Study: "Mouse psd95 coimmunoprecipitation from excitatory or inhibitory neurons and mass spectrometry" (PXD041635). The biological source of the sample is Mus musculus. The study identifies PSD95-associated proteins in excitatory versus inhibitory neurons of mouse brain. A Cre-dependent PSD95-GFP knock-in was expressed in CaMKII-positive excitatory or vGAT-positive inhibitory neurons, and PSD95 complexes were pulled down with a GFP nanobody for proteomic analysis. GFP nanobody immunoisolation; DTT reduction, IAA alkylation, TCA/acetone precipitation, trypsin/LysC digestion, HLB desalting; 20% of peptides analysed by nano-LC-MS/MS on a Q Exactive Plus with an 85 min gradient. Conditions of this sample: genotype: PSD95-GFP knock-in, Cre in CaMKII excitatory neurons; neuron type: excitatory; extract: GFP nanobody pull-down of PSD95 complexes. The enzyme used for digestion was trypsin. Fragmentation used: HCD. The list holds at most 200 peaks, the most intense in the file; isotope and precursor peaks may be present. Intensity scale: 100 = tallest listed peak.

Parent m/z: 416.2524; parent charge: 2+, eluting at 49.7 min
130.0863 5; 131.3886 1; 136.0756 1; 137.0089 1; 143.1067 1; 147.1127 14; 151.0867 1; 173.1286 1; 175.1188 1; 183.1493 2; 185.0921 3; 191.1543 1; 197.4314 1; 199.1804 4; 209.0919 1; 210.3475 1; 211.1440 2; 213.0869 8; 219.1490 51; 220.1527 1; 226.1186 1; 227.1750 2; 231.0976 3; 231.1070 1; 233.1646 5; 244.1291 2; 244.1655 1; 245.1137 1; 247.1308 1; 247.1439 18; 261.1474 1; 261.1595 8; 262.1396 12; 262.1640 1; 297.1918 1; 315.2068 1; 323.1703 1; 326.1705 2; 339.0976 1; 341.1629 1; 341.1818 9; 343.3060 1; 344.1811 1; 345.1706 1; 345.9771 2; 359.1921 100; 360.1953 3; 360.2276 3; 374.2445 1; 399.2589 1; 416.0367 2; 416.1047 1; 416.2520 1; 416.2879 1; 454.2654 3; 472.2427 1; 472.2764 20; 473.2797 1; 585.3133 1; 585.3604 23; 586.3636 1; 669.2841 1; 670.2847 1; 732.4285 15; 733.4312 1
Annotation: 147.1127 y1 +K, 262.1396 y2 +D, 359.1921 y3 +P, 472.2764 y4 +L, 585.3604 y5 +L, 732.4285 y6 +F, 247.1439 b2 +VF, 360.2276 b3 +L, 130.0863 y1-NH3, 244.1291 y2-H2O, 245.1137 y2-NH3, 341.1818 y3-H2O, 454.2654 y4-H2O, 219.1490 a2, 416.2520 p^2, 183.1493 int. LP-CO, 185.0921 int. PD-CO, 199.1804 int. LL-CO, 211.1440 int. LP, 213.0869 int. PD, 227.1750 int. LL, 233.1646 int. FL-CO, 261.1595 int. FL, 326.1705 int. LPD, 374.2445 int. FLL, 220.1527 a2 M+1, 262.1640 int. FL M+1, 360.1953 y3 M+1, 473.2797 y4 M+1, 586.3636 y5 M+1, 733.4312 y6 M+1
Best candidate: VFLLPDK (very high)
Modifications: none
Monoisotopic mass: 830.4902 Da
Backbone bonds with an ion: 6 of 6
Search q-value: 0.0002
Measured neutral mass: 830.490 Da